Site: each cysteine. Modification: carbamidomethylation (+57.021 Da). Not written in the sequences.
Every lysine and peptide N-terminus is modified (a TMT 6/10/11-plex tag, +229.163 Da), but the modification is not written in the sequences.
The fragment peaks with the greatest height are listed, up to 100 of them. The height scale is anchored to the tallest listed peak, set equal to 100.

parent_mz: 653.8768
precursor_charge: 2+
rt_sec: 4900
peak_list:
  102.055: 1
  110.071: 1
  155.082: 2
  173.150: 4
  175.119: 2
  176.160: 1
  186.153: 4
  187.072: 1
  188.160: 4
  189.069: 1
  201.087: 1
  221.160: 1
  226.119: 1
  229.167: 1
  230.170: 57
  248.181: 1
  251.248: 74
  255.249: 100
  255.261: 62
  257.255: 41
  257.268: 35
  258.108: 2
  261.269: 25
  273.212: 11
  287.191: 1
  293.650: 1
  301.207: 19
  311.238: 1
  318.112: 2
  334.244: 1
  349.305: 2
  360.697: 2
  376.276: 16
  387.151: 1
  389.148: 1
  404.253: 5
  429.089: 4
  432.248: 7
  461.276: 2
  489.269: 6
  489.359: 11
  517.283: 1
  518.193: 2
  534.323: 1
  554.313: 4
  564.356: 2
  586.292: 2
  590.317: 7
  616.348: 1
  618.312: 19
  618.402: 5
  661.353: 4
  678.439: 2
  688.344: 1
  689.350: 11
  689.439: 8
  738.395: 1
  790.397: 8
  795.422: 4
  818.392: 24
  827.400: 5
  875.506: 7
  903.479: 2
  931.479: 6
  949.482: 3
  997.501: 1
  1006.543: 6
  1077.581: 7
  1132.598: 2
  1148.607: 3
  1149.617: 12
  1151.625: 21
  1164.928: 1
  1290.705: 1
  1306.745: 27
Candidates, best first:
1) AMGEAEIK: 99%
PTMs: only the fixed ones
Molecular formula: C51[13C]8H101N11[15N]2O17S
Monoisotopic mass: 1305.7368 Da
Mass error: +1.7 ppm
Matched intensity: 38%
Cleavages seen: 7 of 7
Stretches of unproven order: none
Peak assignments: Imm-E at 102.055, whole tag at 230.170, internal-GEA at 258.108, a1 at 273.212, b1 at 301.207, internal-MGE at 318.112, y1 at 376.276, internal-GEAE at 387.151, internal-MGEA at 389.148, a2 at 404.253, b2 at 432.248, a3 at 461.276, b3 at 489.269, y2 at 489.359, a4 at 590.317, b4 at 618.312, y3 at 618.402, a5 at 661.353, b5 at 689.350, y4 at 689.439, a6 at 790.397, b6 at 818.392, y6 at 875.506, a7 at 903.479, b7 at 931.479, y7 at 1006.543, precursor at 1306.745

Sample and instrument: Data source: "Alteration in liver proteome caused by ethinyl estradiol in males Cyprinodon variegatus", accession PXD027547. Source species: Cyprinodon variegatus. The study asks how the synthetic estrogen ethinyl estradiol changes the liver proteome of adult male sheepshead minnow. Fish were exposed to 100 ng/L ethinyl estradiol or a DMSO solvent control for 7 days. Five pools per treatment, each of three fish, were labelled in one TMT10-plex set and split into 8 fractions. Conditions of this sample: run type: fraction series; material: liver; sex: male; TMT mix: 5 ethinyl estradiol 100 ng/L pools and 5 solvent control (DMSO) pools; time: 7 days exposure. The peptides come from proteins digested with trypsin. Instrument | LTQ Orbitrap Elite.